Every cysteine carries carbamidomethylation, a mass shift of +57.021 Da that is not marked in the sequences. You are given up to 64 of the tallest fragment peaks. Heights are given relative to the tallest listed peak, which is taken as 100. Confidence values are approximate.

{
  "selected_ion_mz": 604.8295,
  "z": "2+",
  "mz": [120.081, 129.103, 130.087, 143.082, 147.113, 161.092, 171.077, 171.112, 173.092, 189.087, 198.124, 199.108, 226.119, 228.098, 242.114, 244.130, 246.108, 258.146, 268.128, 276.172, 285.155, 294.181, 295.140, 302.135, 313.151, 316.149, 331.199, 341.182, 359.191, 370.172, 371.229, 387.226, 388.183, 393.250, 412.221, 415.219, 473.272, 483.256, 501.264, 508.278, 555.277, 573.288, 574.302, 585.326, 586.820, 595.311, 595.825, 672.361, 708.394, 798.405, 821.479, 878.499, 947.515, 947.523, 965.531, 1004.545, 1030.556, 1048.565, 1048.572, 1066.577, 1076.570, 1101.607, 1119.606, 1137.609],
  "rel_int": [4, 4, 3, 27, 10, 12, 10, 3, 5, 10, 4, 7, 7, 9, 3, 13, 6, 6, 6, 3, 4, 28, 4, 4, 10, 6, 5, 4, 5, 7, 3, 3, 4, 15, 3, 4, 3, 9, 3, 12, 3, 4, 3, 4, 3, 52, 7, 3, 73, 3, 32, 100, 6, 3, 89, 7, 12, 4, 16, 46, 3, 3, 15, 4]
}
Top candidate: AATSGLLSDVFK (99%)
Calculated monoisotopic mass: 1207.6449 Da; Precursor error: -0.3 ppm; Backbone bonds with an ion: 11 of 11; Species: Trichoplusia ni; Measured neutral mass: 1207.644 Da; Order not shown by the fragments: none
Assignments: 147.113 -> y1 +K, 294.181 -> y2 +F, 393.250 -> y3 +V, 508.278 -> y4 +D, 595.311 -> y5 +S, 708.394 -> y6 +L, 821.479 -> y7 +L, 878.499 -> y8 +G, 965.531 -> y9 +S, 1066.577 -> y10 +T, 1137.609 -> y11 +A, 143.082 -> b2 +AA, 244.130 -> b3 +T, 388.183 -> b5 +SG, 501.264 -> b6 +L, 129.103 -> y1-H2O, 130.087 -> y1-NH3, 276.172 -> y2-H2O, 947.523 -> y9-H2O, 1048.565 -> y10-H2O, 1119.606 -> y11-H2O, 226.119 -> b3-H2O, 313.151 -> b4-H2O, 370.172 -> b5-H2O, 483.256 -> b6-H2O, 798.405 -> b9-H2O, 473.272 -> a6, 595.825 -> parent-H2O++, 161.092 -> internal-TS-CO, 171.077 -> internal-TS-H2O, 171.112 -> internal-GL, 173.092 -> internal-AT, 189.087 -> internal-TS, 228.098 -> internal-TSG-H2O, 246.108 -> internal-TSG, 258.146 -> internal-SGL, 302.135 -> internal-SDV, 316.149 -> internal-LSD, 359.191 -> internal-TSGL, 371.229 -> internal-SGLL, 415.219 -> internal-LSDV, 120.081 -> F immonium

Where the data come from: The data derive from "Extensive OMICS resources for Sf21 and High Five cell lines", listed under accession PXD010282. Species listed for the study: Spodoptera frugiperda and Trichoplusia ni. Recorded for this sample: strain: High Five; material: cells; extract: tryptic peptides, high pH reversed-phase prefractionated; method: MaxQuant Andromeda peak list, HCD FTMS. Protease: trypsin. The peak lists were processed by MaxQuant, which moves fragments of known charge to their 1+ m/z.